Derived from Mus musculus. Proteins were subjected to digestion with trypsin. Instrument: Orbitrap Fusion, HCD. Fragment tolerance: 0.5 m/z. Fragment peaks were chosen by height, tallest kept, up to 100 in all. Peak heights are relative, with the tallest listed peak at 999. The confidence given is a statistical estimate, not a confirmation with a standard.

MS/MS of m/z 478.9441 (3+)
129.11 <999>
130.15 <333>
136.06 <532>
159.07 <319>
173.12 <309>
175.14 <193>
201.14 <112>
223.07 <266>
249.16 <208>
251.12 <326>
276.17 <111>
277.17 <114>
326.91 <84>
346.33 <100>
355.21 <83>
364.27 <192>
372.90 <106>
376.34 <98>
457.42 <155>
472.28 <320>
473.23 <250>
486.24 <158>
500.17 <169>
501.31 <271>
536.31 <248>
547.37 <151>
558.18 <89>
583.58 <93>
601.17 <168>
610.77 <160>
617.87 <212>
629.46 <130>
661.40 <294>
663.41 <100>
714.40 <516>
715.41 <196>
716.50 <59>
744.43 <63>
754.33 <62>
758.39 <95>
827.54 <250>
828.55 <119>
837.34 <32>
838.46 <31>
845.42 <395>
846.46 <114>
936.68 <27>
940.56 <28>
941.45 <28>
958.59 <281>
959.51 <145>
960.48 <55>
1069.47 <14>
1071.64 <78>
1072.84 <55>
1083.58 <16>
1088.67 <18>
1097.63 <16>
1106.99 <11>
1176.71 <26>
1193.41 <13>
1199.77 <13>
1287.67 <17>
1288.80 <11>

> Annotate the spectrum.
276.17 y2 +EK | 501.31 y4 +PK | 251.12 y4^2+ | 629.46 y5 +K | 758.39 y6 +E | 845.42 y7 +S | 958.59 y8 +L | 1071.64 y9 +L | 536.31 y9^2+ | 617.87 y10^2+ +Y | 661.40 y11^2+ +S | 201.14 b2 +LS | 364.27 b3 +Y | 129.11 y1-H2O | 940.56 y8-H2O | 941.45 y8-NH3 | 346.33 b3-H2O | 173.12 a2 | 136.06 immonium Y | 846.46 y7 M+1 | 959.51 y8 M+1

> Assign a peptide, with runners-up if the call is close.
1. LSYLLSEKPKEK, probability 99%

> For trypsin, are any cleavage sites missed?
Count: 1. Location: after K10.

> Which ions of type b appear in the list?
b2 and b3.

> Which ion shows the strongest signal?
m/z 129.11, ion y1-H2O, the last residue (K), charge 1+ after loss of water.

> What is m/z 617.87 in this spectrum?
m/z 617.87 is assigned as y10^2+, that is, the last 10 residues (YLLSEKPKEK), charge 2+.